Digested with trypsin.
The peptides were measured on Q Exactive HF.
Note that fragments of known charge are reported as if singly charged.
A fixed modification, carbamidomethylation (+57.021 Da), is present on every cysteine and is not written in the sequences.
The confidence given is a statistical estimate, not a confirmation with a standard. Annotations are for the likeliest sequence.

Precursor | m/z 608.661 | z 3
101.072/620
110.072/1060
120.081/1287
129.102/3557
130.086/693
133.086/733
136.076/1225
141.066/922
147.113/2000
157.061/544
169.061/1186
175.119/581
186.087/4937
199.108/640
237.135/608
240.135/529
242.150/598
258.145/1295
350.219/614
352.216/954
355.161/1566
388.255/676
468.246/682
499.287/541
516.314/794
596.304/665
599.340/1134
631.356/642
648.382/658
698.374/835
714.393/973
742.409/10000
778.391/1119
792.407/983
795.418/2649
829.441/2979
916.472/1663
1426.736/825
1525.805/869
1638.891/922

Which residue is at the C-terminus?
Lysine, K.

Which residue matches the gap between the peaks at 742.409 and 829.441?
Measured gap 87.032 versus residue mass 87.032: a match to serine (S).

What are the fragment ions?
y1 147.11
y3 388.26
y4 516.31
y6 742.41
y7 829.44
y8 916.47
y12 1426.74
y13 1525.81
y14 1638.89
b2 186.09
b6 648.38
b7 795.42
y1-H2O 129.10
y1-NH3 130.09
y2-NH3 258.15
y4-NH3 499.29
b2-NH3 169.06
b6-NH3 631.36
b7-NH3 778.39
internal VH 237.14
internal QI 242.15
internal IVH 350.22
internal PEQ 355.16
internal PEQI 468.25
internal PEQIQ 596.30
Imm-Q 101.07
Imm-H 110.07

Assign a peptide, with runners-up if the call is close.
- ANIVHLM(+15.99)LSSPEQIQK (99%)

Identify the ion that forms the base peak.
The ion y6 accounts for m/z 742.409: the last 6 residues (PEQIQK), charge 1+.

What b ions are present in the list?
b2, b6 and b7.

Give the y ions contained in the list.
y1, y3, y4, y6, y7, y8, y12, y13 and y14.